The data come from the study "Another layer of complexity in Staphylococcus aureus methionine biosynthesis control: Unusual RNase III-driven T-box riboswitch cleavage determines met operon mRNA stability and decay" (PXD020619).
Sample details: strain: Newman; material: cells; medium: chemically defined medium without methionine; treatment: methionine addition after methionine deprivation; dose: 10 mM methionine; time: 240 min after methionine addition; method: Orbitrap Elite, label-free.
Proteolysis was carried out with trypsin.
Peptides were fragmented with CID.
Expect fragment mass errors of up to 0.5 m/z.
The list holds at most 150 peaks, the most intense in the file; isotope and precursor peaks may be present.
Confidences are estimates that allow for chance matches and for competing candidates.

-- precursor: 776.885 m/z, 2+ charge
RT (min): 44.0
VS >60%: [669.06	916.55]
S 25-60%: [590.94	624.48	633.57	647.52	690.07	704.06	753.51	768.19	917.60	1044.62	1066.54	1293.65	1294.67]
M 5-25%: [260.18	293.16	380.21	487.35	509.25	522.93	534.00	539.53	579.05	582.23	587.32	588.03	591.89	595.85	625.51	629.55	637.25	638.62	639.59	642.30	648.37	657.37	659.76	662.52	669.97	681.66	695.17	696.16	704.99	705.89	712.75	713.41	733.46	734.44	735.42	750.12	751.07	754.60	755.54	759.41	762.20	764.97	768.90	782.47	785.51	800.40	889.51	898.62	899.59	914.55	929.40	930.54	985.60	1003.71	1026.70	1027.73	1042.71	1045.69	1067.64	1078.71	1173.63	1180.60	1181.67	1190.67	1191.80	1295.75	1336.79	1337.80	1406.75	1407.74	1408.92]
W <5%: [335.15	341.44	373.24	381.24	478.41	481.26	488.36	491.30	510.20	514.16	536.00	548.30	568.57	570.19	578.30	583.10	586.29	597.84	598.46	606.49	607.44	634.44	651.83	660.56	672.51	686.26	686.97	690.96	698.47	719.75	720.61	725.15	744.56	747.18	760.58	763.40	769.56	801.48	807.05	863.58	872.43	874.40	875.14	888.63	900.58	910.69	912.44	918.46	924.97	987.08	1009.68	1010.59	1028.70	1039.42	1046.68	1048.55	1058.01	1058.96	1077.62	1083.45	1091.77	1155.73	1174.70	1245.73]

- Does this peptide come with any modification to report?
  No, there is none to report.

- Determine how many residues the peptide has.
  Residue count: 12.

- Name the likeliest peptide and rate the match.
  SEYEKYEHNILK - 99%

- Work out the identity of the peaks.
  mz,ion
260.18,y2
380.21,b3
381.24,b3 iso1
481.26,a4
487.35,y4
488.36,y4 iso1
491.30,b4-H2O
509.25,b4
510.20,b4 iso1
522.93,y8^2+
587.32,y9^2+
590.94,b9^2+
607.44,y5-NH3
624.48,y5
625.51,y5 iso1
637.25,b5
647.52,b10^2+
669.06,y10^2+
704.06,b11^2+
753.51,y6
754.60,y6 iso1
768.19,prec-H2O^2+
782.47,b6-H2O
800.40,b6
801.48,b6 iso1
898.62,y7-H2O
899.59,y7-H2O iso1
912.44,b7-NH3
916.55,y7
917.60,y7 iso1
929.40,b7
930.54,b7 iso1
1026.70,y8-H2O
1044.62,y8
1045.69,y8 iso1
1048.55,b8-H2O
1066.54,b8
1067.64,b8 iso1
1155.73,y9-H2O
1173.63,y9
1174.70,y9 iso1
1180.60,b9
1181.67,b9 iso1
1293.65,b10
1294.67,b10 iso1
1336.79,y10
1337.80,y10 iso1
1406.75,b11
1407.74,b11 iso1